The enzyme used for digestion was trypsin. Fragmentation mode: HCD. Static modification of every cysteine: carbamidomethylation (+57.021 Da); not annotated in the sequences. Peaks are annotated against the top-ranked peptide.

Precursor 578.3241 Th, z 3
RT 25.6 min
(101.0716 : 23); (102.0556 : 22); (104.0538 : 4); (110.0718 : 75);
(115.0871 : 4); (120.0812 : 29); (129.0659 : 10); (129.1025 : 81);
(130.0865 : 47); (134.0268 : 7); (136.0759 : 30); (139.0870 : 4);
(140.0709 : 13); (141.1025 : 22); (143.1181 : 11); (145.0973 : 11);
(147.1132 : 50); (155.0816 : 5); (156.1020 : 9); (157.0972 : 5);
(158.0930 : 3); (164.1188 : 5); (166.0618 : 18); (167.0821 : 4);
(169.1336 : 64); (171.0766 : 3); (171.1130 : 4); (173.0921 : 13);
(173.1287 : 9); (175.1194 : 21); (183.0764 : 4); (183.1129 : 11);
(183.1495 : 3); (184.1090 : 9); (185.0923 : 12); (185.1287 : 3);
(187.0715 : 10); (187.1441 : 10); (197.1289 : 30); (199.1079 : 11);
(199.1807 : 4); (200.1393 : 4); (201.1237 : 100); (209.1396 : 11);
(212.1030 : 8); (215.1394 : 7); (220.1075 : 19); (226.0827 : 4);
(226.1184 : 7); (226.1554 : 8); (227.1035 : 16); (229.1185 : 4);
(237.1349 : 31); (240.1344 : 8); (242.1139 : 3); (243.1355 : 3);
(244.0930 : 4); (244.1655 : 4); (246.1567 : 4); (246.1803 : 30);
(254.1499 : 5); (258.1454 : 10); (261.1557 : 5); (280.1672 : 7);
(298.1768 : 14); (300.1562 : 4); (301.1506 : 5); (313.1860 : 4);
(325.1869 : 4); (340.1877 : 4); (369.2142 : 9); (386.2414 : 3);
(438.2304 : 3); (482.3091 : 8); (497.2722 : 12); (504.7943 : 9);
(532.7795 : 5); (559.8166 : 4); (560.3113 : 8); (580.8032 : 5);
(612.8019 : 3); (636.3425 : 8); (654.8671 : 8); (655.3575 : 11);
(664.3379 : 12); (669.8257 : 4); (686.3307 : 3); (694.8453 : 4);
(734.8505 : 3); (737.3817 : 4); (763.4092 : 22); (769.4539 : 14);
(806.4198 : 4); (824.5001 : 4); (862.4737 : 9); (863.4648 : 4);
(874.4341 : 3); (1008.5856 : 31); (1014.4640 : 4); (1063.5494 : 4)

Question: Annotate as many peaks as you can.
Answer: 147.11 y1, 246.18 y2, 173.13 y3^2, 482.31 y4, 824.50 y7, 1008.59 y9, 504.79 y9^2, 654.87 y12^2, 229.12 b2, 129.10 y1-H2O, 130.09 y1-NH3, 559.82 y10-H2O^2, 560.31 y10-NH3^2, 201.12 a2, 298.18 a3, 301.15 int(TAQ), 313.19 int(PSK), 369.21 int(PVTA), 497.27 int(PVTAQ), 664.34 int(PSKDVH), 101.07 imm(Q), 110.07 imm(H)

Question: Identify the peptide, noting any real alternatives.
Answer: DIPVTAQPSKDVHVVK [0.99]